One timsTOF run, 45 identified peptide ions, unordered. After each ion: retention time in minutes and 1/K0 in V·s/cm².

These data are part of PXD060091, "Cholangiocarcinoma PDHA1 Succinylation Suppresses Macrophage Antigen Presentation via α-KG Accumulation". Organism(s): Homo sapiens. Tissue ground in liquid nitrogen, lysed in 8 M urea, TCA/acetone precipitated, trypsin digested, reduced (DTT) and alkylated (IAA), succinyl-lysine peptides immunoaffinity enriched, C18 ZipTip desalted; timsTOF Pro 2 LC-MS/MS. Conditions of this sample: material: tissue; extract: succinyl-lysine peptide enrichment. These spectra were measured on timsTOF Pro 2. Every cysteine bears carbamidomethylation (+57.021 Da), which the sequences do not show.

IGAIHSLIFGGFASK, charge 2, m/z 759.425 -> 1/K0 1.055, RT 43.4 min
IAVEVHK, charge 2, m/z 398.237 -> 1/K0 0.768, RT 8.7 min
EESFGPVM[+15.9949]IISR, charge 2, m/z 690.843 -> 1/K0 0.960, RT 37.5 min
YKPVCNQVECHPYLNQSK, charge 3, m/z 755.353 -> 1/K0 0.942, RT 13.6 min
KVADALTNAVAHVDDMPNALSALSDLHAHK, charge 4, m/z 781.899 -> 1/K0 1.051, RT 48.9 min
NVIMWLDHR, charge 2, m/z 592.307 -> 1/K0 0.904, RT 34.6 min
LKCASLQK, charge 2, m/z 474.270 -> 1/K0 0.832, RT 5.8 min
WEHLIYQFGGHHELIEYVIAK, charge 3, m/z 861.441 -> 1/K0 1.024, RT 43.7 min
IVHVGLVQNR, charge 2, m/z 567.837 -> 1/K0 0.911, RT 16.1 min
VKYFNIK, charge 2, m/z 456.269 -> 1/K0 0.808, RT 16.9 min
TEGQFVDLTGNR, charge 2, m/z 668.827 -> 1/K0 0.931, RT 25.7 min
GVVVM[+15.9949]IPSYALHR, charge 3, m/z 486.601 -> 1/K0 0.791, RT 34.6 min
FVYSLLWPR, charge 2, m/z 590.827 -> 1/K0 0.945, RT 51.5 min
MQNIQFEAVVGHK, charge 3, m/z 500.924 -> 1/K0 0.786, RT 28.0 min
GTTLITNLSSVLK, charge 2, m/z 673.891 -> 1/K0 0.981, RT 49.1 min
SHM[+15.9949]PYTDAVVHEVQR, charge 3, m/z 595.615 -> 1/K0 0.863, RT 16.0 min
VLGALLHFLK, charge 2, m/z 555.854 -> 1/K0 0.925, RT 47.0 min
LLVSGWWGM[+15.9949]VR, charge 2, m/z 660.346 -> 1/K0 0.940, RT 48.4 min
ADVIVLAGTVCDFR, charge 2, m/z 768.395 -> 1/K0 1.017, RT 46.3 min
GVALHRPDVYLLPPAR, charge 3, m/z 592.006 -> 1/K0 0.848, RT 31.1 min
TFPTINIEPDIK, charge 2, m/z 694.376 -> 1/K0 0.988, RT 44.2 min
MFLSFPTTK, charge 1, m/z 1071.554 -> 1/K0 1.156, RT 41.2 min
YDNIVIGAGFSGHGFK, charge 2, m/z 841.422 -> 1/K0 1.158, RT 35.5 min
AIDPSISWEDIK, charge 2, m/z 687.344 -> 1/K0 0.978, RT 40.1 min
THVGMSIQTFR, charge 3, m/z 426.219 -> 1/K0 0.756, RT 22.2 min
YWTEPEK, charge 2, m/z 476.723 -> 1/K0 0.833, RT 13.0 min
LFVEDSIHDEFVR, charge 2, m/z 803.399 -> 1/K0 1.098, RT 36.5 min
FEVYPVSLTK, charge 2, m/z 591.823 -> 1/K0 0.890, RT 38.1 min
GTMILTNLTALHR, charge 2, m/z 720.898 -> 1/K0 1.008, RT 38.0 min
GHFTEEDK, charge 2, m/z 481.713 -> 1/K0 0.807, RT 4.6 min
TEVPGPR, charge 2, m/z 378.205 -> 1/K0 0.773, RT 7.5 min
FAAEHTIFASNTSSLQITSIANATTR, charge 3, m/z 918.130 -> 1/K0 1.015, RT 44.0 min
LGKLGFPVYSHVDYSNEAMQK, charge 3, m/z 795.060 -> 1/K0 0.935, RT 32.4 min
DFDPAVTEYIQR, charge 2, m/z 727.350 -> 1/K0 1.019, RT 38.3 min
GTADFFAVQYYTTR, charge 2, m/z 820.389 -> 1/K0 1.046, RT 44.5 min
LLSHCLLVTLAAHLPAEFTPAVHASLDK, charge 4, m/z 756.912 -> 1/K0 1.020, RT 53.9 min
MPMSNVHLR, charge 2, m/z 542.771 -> 1/K0 0.887, RT 16.5 min
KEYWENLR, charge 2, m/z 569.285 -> 1/K0 0.894, RT 19.1 min
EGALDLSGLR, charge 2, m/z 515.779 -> 1/K0 0.841, RT 31.8 min
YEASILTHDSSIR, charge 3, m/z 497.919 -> 1/K0 0.811, RT 21.7 min
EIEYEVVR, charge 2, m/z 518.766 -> 1/K0 0.872, RT 21.3 min
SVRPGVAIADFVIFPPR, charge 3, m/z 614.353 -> 1/K0 0.953, RT 52.0 min
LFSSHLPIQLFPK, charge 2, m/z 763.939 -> 1/K0 1.094, RT 47.6 min
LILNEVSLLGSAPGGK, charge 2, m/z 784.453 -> 1/K0 1.046, RT 47.8 min
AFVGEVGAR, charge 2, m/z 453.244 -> 1/K0 0.796, RT 16.2 min